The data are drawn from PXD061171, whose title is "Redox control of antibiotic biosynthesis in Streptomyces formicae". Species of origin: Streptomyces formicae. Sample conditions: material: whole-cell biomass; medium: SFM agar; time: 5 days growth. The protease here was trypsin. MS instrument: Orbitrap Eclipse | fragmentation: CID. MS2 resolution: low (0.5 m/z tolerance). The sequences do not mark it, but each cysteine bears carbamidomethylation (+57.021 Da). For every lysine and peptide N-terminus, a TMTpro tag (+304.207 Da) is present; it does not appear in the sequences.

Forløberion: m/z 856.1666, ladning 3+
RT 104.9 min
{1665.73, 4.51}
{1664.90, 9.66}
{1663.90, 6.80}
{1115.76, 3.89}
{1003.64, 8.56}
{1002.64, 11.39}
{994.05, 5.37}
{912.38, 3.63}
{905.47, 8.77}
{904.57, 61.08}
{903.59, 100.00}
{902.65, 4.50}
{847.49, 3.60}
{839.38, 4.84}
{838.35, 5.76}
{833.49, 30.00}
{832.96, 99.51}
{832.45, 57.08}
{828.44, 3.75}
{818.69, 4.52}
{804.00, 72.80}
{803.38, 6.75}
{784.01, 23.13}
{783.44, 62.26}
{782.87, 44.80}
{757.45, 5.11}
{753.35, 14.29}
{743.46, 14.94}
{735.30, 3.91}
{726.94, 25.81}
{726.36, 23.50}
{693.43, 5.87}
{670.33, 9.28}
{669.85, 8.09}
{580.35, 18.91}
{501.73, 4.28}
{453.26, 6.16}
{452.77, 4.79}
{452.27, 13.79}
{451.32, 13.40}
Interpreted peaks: y1 = 451.32, y2 = 580.35, y3 = 693.43, y5 = 903.59, y5 2+ = 452.27, y6 = 1002.64, y6 2+ = 501.73, y7 = 1115.76, b4 = 753.35, b10 2+ = 670.33, b11 2+ = 726.36, b12 2+ = 782.87, b13 = 1663.90, b16 2+ = 994.05, b4-H2O = 735.30, b13 2+ or b5-H2O = 832.45, y5 iso1 = 904.57, y6 iso1 = 1003.64
Possible peptides:
#1 STM(ox)LPGTCLGLLVPILEK: 90%
Molecular formula: C103[13C]14H202N22[15N]4O32S2
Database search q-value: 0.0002
Protein match: GDP-mannose 6-dehydrogenase (KY5_0166c, A0A291Q116)
Precursor neutral mass: 2565.478 Da